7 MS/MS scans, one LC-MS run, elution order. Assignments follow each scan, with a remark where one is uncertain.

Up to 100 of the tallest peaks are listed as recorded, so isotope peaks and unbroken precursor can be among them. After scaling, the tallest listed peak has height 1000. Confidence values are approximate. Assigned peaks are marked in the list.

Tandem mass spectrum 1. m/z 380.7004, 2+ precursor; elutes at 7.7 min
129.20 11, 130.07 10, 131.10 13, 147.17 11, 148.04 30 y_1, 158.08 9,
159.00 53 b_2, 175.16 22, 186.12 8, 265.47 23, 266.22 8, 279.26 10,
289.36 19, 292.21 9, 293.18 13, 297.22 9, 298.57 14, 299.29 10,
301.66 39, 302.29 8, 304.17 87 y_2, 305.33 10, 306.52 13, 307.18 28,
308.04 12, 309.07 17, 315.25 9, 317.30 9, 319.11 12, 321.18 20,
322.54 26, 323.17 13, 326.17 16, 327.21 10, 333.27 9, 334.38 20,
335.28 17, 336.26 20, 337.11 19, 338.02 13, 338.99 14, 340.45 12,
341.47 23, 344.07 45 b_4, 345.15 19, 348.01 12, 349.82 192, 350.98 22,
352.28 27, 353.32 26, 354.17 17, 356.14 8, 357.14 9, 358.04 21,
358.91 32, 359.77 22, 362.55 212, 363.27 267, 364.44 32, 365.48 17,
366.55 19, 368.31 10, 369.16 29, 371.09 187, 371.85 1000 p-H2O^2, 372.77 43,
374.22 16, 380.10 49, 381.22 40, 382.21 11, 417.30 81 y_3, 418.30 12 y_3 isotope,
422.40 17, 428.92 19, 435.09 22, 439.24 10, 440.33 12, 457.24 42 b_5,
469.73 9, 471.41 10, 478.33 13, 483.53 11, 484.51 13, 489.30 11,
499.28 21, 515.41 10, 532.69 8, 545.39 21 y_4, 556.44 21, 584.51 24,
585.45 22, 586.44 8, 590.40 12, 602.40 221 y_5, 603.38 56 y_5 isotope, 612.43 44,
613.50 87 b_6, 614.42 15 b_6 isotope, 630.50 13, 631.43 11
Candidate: GTGQIRE [90%]
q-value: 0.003; Observed mass: 759.386 Da

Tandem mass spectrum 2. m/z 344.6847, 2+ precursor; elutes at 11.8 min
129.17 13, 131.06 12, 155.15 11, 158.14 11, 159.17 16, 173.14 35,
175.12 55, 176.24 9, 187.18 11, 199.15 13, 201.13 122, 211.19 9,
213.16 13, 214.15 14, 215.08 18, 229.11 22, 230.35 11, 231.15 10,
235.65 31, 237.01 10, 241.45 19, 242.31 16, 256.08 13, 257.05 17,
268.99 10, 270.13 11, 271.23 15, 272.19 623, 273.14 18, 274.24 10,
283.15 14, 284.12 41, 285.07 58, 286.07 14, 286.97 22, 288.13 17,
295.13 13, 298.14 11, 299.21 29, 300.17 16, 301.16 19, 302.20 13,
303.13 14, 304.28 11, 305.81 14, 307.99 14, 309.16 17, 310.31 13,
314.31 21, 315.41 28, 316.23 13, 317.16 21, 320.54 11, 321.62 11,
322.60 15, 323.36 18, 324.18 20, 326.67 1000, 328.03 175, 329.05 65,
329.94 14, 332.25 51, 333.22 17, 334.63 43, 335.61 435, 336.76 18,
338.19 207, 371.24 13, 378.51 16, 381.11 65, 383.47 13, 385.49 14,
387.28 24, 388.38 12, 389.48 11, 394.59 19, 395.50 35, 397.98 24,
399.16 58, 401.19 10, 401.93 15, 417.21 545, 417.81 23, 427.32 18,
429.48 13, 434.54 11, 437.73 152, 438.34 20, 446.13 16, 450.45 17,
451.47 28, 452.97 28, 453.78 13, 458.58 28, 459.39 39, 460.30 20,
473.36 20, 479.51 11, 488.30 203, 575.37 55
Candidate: no confident match
Observed mass: 687.355 Da

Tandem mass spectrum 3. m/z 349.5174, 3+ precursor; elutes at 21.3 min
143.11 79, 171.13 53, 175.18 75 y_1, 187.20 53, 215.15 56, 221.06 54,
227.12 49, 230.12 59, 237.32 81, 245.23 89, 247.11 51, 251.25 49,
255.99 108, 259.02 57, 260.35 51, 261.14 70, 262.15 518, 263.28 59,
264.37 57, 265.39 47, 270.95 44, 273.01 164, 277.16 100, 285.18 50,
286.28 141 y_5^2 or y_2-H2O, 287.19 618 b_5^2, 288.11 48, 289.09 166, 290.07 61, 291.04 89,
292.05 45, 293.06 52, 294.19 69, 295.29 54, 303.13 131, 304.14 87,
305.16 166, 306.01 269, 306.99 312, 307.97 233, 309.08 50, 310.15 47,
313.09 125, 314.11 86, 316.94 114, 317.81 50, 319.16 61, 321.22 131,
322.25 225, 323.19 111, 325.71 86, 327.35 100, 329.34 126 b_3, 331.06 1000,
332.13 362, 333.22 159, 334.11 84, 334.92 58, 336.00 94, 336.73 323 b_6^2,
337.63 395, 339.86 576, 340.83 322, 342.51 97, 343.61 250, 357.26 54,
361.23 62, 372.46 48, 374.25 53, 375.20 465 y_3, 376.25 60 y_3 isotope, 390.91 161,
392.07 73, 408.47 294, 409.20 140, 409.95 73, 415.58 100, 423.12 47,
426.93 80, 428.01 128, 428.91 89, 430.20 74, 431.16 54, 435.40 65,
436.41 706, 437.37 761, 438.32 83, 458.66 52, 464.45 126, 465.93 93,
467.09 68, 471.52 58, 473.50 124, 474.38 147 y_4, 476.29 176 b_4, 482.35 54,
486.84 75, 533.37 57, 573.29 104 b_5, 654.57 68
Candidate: RGDFPVAER [65%]; or something unlisted [35%]
Observed mass: 1045.530 Da

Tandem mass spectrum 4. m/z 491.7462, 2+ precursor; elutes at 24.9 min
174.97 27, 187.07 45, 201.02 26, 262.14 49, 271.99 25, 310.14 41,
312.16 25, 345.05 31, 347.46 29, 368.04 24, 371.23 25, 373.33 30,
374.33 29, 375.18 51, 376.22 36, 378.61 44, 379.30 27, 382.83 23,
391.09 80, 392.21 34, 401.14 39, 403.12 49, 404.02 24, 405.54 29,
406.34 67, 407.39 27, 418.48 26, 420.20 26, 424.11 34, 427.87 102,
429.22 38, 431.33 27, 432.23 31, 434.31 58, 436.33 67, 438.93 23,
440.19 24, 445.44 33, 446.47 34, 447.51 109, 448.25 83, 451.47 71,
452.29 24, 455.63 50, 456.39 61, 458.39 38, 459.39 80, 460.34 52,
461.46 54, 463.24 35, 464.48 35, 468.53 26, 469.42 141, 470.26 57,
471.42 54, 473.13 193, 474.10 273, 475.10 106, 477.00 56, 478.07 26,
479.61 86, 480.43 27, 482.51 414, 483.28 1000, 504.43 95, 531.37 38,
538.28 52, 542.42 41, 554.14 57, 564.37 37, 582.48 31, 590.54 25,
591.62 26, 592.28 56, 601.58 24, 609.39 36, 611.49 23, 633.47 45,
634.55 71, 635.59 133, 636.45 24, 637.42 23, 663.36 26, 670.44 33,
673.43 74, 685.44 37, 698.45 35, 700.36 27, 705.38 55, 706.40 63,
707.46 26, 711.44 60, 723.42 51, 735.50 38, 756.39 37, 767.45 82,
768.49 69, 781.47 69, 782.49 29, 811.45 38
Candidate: unknown
Observed mass: 981.478 Da

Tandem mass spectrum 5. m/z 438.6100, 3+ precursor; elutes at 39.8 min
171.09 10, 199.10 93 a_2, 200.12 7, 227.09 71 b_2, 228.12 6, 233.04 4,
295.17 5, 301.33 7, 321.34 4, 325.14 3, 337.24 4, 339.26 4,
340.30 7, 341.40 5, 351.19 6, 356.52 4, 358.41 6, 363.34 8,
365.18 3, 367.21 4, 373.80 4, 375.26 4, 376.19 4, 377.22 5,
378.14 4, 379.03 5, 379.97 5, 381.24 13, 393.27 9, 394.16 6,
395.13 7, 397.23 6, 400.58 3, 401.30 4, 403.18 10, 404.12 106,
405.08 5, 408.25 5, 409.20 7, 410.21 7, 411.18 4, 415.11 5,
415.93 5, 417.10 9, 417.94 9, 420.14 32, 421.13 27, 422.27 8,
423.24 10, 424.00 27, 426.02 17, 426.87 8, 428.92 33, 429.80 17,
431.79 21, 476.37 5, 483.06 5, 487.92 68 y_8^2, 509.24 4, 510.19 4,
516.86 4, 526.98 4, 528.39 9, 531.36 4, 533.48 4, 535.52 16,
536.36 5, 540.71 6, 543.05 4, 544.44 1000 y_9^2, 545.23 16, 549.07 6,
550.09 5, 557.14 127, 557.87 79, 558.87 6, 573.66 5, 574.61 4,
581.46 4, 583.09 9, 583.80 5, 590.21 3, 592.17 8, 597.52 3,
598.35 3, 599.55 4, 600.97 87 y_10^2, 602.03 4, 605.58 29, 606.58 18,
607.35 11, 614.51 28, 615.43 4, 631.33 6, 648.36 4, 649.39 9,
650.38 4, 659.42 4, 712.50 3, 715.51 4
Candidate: IIITTIQKLDR [75%]; or something unlisted [25%]
Observed mass: 1312.808 Da

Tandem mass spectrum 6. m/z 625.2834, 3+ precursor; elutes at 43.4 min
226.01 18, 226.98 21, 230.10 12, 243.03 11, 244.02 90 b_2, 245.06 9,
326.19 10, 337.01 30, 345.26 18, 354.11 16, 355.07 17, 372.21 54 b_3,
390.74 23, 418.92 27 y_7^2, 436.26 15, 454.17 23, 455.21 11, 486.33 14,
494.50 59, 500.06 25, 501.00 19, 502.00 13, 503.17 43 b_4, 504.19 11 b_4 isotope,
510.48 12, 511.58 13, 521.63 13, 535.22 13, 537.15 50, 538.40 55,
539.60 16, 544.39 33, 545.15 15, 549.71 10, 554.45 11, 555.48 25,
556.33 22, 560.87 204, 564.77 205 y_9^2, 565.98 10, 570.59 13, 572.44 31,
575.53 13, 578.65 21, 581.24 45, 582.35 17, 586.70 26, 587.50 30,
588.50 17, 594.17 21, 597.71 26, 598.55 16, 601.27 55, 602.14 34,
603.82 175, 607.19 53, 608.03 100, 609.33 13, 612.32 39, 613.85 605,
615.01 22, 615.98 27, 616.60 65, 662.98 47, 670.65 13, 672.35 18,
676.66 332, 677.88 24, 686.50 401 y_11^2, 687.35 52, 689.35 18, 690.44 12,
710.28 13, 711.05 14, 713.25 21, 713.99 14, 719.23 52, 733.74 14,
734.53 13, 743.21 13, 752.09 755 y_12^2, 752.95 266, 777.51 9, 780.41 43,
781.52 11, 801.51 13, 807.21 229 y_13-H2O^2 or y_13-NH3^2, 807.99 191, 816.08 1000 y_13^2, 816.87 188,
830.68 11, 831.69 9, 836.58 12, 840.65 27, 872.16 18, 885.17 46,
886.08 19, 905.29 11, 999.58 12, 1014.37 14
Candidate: DQQMEDQYFGSIKER [90%]
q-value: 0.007; Observed mass: 1872.828 Da

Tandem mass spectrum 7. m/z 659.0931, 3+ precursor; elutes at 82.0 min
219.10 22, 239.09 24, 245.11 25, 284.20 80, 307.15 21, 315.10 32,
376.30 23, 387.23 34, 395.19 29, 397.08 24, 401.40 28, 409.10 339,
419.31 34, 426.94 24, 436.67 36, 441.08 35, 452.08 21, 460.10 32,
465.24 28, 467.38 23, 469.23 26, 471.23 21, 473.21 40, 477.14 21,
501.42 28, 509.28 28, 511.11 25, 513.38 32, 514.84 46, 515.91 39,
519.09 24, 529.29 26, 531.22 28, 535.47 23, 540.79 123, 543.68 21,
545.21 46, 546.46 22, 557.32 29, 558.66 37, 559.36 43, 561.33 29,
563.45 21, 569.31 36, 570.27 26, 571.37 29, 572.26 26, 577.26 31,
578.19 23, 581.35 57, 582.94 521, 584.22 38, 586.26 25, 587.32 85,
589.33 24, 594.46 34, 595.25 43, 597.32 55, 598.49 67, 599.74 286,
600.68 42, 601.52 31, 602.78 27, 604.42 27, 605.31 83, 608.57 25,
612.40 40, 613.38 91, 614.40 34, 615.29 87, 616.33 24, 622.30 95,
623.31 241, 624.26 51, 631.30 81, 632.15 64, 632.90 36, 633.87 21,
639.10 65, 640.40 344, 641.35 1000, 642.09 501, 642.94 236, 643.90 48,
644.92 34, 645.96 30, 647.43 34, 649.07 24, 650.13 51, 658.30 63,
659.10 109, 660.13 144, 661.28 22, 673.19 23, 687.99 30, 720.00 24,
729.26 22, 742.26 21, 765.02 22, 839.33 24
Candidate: not identified
Observed mass: 1974.257 Da

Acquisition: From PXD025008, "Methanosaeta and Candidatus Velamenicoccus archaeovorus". Experimental condition: run type: fraction series; organism: Methanosaeta and Candidatus Velamenicoccus archaeovorus (enrichment culture); material: cells; medium: methanogenic medium with limonene as carbon source; extract: 10 000 S pellet (10kS cells); fraction: gel slice 01. Enzyme used for proteolysis: trypsin. The instrument was LTQ Orbitrap Velos, and the fragmentation method was CID. The fragment scans are low resolution (about ±0.5 m/z).